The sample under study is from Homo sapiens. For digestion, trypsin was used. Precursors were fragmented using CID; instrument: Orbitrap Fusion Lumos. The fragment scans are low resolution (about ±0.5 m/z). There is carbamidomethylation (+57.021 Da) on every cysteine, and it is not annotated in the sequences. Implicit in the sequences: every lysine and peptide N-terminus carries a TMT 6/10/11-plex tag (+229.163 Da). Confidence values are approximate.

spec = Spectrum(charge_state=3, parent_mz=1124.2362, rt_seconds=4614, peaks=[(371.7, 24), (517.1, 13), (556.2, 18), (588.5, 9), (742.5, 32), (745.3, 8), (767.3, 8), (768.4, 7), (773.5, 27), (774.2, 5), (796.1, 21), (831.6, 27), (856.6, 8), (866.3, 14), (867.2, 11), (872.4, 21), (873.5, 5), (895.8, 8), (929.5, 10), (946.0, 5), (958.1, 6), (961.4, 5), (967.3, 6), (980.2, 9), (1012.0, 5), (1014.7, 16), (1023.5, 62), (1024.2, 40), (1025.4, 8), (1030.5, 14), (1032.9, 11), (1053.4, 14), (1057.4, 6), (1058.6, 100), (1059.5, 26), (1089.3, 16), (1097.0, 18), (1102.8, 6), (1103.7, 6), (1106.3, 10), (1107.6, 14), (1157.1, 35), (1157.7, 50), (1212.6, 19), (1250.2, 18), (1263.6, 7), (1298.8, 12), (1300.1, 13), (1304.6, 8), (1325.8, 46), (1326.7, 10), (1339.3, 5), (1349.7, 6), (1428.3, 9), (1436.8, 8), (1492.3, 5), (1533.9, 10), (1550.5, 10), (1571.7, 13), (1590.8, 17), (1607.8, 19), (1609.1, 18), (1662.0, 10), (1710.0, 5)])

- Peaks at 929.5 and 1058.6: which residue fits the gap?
  They sit 129.1 apart, and that matches glutamate (E) (residue mass 129.0).

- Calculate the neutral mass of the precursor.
  (m/z − 1.00728) × 3 = 3369.687 Da.

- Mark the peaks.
  y4++ = 371.7, b4 = 588.5, y4 = 742.5, y12++ = 767.3, b6 = 773.5, y13++ = 796.1, y14++ = 831.6, b7 = 872.4, b7 iso1 = 873.5, y15++ = 895.8, b8 = 929.5, y18-H2O++ = 1014.7, y18++ = 1023.5, a9 = 1030.5, b9 = 1058.6, b9 iso1 = 1059.5, y8 = 1102.8, y21++ = 1157.1, b11 = 1212.6, y23++ = 1250.2, y24++ = 1300.1, b12 = 1325.8, b12 iso1 = 1326.7, y10 = 1349.7, y11 = 1436.8, y28++ = 1492.3, y12 or y29-H2O++ = 1533.9, b28++ = 1550.5, y13 = 1590.8, y14 = 1662.0, b16 = 1710.0

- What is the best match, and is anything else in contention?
  GTEAGQVGEPGIPTGEAGPSCSSASDKLPR
ID confidence: 99%

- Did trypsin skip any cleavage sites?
  Uncut after K27; total 1.

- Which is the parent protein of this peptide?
  Protein phosphatase 1G (PPM1G, O15355), residues 221 to 250.

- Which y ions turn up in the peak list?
  y4, y8, y10, y11, y12, y13, y14, y15, y18, y21, y23, y24 and y28.